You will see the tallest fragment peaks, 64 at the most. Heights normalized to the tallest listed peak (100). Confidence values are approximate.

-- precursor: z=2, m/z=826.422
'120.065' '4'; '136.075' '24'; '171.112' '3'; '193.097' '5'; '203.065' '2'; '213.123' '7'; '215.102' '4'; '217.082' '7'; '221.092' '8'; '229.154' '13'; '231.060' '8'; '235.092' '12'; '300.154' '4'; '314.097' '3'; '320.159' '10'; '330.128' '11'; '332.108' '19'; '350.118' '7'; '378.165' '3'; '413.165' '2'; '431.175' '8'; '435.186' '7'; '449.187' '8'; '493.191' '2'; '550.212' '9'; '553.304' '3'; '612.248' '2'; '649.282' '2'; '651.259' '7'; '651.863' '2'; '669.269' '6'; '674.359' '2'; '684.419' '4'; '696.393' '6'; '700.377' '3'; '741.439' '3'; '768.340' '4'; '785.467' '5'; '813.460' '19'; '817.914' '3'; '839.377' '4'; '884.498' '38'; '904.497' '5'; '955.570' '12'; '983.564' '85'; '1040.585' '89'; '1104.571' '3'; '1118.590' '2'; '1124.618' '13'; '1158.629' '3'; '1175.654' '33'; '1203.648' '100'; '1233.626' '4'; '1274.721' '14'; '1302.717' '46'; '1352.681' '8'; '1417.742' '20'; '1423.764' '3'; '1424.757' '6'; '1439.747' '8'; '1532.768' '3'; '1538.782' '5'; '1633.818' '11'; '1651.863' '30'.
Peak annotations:
120.07	y1
136.08	immonium Y
171.11	b2
193.10	GY-CO internal
203.07	DD-CO internal
215.10	VD internal
217.08	y2-H2O
221.09	GY internal
231.06	DD internal
235.09	y2
300.15	b3
320.16	VGY internal
330.13	VDD internal
332.11	y3-H2O
350.12	y3
378.17	YVD internal
431.18	y4-H2O
435.19	GYVD internal
449.19	y4
493.19	YVDD internal
553.30	b5
612.25	y5
651.26	y6-H2O
651.86	b12^2
669.27	y6
684.42	PRFIAV internal
700.38	b6
768.34	y7
785.47	a7
813.46	b7
839.38	y8
884.50	b8
955.57	a9
983.56	b9
1040.59	b10
1175.65	a11
1203.65	b11
1274.72	a12
1302.72	b12
1352.68	y12
1417.74	b13
1532.77	b14
Proposed peptides:
  LGEPRFIAVGYVDDT [almost certain]
Chemical formula: C75H114N18O24 | Share of listed intensity explained: 83% | Backbone bonds with an ion: 12 of 14 | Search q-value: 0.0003 | Neutral mass: 1650.829 Da

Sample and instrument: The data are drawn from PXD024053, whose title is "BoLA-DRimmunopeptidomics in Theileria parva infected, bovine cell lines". Sample origin: Bos taurus. Keep in mind that nobody digested this sample with a protease before measuring it.